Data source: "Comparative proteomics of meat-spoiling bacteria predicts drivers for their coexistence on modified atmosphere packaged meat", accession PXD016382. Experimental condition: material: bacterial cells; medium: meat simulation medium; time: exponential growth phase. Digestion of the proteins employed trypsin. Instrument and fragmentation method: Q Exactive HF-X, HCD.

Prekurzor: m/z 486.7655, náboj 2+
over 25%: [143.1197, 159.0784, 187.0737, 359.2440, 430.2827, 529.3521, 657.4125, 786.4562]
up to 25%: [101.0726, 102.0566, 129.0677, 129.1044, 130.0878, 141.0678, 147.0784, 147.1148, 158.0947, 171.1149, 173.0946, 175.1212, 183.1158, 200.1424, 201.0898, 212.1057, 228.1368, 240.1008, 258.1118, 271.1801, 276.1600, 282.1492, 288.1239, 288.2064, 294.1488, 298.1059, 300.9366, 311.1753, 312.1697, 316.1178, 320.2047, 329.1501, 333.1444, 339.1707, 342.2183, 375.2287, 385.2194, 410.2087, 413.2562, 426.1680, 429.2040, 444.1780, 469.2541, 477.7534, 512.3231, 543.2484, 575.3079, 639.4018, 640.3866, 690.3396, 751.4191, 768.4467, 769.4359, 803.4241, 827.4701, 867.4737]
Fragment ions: y1 +R 175.1212, y2 +L 288.2064, y3 +A 359.2440, y4 +A 430.2827, y5 +V 529.3521, y6 +Q 657.4125, y7 +E 786.4562, b2 +DA 187.0737, b3 +E 316.1178, b4 +Q 444.1780, b5 +V 543.2484, y1-NH3 158.0947, y2-NH3 271.1801, y3-NH3 342.2183, y4-NH3 413.2562, y5-NH3 512.3231, y6-NH3 640.3866, y7-H2O 768.4467, y7-NH3 769.4359, y7-NH3 2+ 385.2194, b3-H2O 298.1059, b4-H2O 426.1680, a2 159.0784, a3 288.1239, AE-CO internal 173.0946, QV-CO internal 200.1424, AE internal 201.0898, QV internal 228.1368, EQ-H2O internal 240.1008, EQ internal 258.1118, AEQ internal 329.1501, imm. Q 101.0726, imm. E 102.0566
Leading candidate: DAEQVAALR [99%]
Mods: none; Molecular formula: C40H69N13O15; Monoisotopic mass: 971.5036 Da; Matched intensity: 77%; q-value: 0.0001; Protein match: Small ribosomal subunit protein uS5 (rpsE, A0AB35FZU4); Taxon: Leuconostoc gelidum; Neutral mass: 971.516 Da
Another precursor seems to contribute: AVLDEAVEK/2 at m/z 487.27, with y1 147.1148, b2 171.1149, y2 276.1600, y3 375.2287, y5 575.3079, y6 690.3396, y7 803.4241